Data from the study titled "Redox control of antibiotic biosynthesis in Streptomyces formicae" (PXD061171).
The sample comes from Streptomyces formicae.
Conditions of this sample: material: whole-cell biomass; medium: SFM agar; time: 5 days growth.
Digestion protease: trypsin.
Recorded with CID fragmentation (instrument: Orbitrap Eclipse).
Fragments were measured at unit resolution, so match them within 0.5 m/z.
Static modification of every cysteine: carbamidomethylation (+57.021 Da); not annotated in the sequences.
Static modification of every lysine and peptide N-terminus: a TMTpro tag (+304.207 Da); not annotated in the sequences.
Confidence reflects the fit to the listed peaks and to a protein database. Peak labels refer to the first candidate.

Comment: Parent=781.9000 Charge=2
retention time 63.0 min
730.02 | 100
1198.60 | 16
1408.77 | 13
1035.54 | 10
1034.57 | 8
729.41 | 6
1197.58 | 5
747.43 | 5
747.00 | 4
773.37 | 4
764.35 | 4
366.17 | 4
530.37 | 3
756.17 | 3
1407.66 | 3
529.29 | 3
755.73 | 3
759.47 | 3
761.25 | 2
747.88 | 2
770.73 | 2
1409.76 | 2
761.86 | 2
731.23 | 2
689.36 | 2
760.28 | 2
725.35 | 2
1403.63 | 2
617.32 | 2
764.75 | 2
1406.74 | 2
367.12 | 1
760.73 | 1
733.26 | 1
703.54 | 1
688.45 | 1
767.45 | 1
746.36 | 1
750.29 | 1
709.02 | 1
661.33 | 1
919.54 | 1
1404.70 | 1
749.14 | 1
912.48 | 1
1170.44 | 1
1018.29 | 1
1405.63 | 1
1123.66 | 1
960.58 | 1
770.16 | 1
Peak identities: 1034.57 b7 | 1197.58 b8 | 366.17 y3 | 1407.66 b10 | 759.47 b5 | 919.54 b6
What it could be:
#1 QLAAACDYPLH (confidence 85%)
Mods: only the fixed ones; Chemical formula: C63[13C]7H108N16[15N]2O20S; Monoisotopic mass: 1561.7884 Da; Matched intensity: 9%; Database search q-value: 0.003; From protein: 4-hydroxy-3-methylbut-2-en-1-yl diphosphate synthase (flavodoxin) (ispG, A0A291QKR2); Residues: 208-218; Organism: Streptomyces formicae; Precursor neutral mass: 1561.785 Da; Specificity: one end was not made by the enzyme; Residues whose order the peaks leave open: Q1-A5, P9-L10